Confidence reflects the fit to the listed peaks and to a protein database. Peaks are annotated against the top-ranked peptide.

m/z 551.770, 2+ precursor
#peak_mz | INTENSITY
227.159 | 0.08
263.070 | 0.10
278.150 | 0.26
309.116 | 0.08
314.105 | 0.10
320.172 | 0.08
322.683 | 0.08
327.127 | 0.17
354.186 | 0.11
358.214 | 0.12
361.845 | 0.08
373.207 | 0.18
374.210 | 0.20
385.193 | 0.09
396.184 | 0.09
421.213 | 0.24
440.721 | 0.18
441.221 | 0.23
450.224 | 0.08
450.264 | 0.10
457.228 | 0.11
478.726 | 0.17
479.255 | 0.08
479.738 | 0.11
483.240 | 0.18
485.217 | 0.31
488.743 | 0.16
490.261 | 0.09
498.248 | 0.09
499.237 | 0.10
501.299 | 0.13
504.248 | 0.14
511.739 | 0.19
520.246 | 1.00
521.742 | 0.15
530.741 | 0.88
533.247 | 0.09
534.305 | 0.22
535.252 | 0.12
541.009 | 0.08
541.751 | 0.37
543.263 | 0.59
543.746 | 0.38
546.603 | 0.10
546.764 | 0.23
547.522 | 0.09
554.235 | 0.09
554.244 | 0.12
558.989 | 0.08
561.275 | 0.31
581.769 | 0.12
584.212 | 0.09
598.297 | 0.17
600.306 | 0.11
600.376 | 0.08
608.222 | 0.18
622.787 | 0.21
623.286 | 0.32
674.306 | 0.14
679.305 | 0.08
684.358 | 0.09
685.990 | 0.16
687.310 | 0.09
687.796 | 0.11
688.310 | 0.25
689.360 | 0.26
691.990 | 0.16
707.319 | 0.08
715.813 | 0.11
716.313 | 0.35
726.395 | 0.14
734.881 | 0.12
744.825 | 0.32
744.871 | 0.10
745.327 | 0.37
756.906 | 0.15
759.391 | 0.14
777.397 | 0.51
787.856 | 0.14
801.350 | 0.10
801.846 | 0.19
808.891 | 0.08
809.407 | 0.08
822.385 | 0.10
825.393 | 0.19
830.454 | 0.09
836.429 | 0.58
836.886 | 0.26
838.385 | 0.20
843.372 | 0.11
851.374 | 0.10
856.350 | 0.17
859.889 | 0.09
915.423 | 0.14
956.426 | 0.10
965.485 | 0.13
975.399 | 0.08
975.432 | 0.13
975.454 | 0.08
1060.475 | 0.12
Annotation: y2 at 278.150, y4 at 504.248, y5 at 561.275, y6 at 689.360, y7 at 836.429, y8 at 965.485, y8^2+ at 483.240, b7 at 825.393, b8 at 956.426, b8^2+ at 478.726, parent-17^2+ at 543.263
Interpretation: HEFKGPEMK, 99%
Calculated mass: 1101.5277 Da
Share of listed intensity explained: 16%
Bond coverage: 7 of 8
Stretches of unproven order: P6-E7

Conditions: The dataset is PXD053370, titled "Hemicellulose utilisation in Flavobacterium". Species sampled: Flavobacterium sp. F52. Recorded for this sample: material: whole cells; medium: minimal A medium with glucose. The peptides result from digestion with trypsin. Mass spectrometer: Orbitrap Fusion.